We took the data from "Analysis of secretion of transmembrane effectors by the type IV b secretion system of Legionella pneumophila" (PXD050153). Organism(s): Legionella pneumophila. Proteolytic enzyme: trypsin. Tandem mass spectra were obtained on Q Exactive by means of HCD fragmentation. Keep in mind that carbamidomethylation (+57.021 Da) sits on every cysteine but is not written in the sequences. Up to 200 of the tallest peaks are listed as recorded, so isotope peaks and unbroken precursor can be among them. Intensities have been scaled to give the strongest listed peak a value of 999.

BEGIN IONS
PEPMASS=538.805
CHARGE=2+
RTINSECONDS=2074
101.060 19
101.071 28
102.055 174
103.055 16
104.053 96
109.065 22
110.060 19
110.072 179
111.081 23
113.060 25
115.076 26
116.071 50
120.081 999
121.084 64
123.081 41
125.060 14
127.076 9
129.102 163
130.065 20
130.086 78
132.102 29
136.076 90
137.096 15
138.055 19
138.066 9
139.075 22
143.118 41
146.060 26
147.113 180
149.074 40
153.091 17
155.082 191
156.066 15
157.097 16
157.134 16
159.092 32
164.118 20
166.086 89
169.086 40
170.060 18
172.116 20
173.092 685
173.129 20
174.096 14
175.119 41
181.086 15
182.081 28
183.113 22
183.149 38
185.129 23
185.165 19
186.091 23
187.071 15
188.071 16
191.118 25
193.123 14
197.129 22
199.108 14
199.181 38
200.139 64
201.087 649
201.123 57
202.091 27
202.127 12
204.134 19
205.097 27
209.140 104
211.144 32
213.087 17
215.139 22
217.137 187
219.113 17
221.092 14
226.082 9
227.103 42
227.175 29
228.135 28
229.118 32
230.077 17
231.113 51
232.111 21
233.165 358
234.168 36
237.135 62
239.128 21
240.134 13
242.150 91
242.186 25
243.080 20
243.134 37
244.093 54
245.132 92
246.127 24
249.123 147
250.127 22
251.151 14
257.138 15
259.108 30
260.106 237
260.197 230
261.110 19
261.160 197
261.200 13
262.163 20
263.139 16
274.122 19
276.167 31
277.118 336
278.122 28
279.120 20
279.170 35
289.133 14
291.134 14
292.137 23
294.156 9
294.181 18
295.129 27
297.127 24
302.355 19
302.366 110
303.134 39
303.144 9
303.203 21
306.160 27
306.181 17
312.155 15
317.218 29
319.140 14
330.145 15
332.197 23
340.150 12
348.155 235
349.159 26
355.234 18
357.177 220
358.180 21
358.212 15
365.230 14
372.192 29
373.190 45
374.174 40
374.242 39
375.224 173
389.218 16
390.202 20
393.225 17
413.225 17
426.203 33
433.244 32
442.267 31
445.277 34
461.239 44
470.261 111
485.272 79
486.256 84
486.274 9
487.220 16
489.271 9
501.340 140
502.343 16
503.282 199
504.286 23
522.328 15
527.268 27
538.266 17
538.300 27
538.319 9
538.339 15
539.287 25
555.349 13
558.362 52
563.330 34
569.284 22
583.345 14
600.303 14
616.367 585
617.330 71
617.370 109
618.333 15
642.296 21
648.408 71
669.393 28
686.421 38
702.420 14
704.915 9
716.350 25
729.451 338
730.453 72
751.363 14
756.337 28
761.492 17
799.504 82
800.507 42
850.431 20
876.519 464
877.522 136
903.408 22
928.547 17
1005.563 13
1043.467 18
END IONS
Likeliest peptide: AEFLIQDIK (99%)
Modified residues: none | Formula: C50H81N11O15 | Monoisotopic mass: 1075.5914 Da | Matched intensity: 63% | Bonds covered: 8 of 8 | Neutral mass: 1075.595 Da | Residues whose order the peaks leave open: none
Annotation:
- immonium Q, 101.071
- immonium E, 102.055
- immonium F, 120.081
- immonium F isotope, 121.084
- y1-H2O, 129.102
- y1-NH3, 130.086
- y1, 147.113
- a2, 173.092
- a2 isotope, 174.096
- internal LI-CO, 199.181
- b2, 201.087
- internal DI-CO, 201.123
- b2 isotope, 202.091
- internal DI-CO isotope, 202.127
- internal LI, 227.175
- internal DI, 229.118
- internal FL-CO, 233.165
- internal FL-CO isotope, 234.168
- internal IQ, 242.150
- y2-H2O, 242.186
- internal QD, 244.093
- internal EF-CO, 249.123
- internal EF-CO isotope, 250.127
- internal EF-H2O, 259.108
- y2, 260.197
- internal FL, 261.160
- y2 isotope, 261.200
- internal FL isotope, 262.163
- internal EF, 277.118
- internal EF isotope, 278.122
- b3-H2O, 330.145
- b3, 348.155
- b3 isotope, 349.159
- internal LIQ, 355.234
- internal IQD, 357.177
- internal IQD isotope, 358.180
- y6++, 365.230
- internal EFL-H2O, 372.192
- internal FLI, 374.242
- y3, 375.224
- internal EFL, 390.202
- a4, 433.244
- b4, 461.239
- internal LIQD, 470.261
- y4-H2O, 485.272
- y4-NH3, 486.256
- y4-H2O isotope, 486.274
- y4, 503.282
- y4 isotope, 504.286
- y5, 616.367
- y5 isotope, 617.370
- y6, 729.451
- y6 isotope, 730.453
- y7, 876.519
- y7 isotope, 877.522
- y8, 1005.563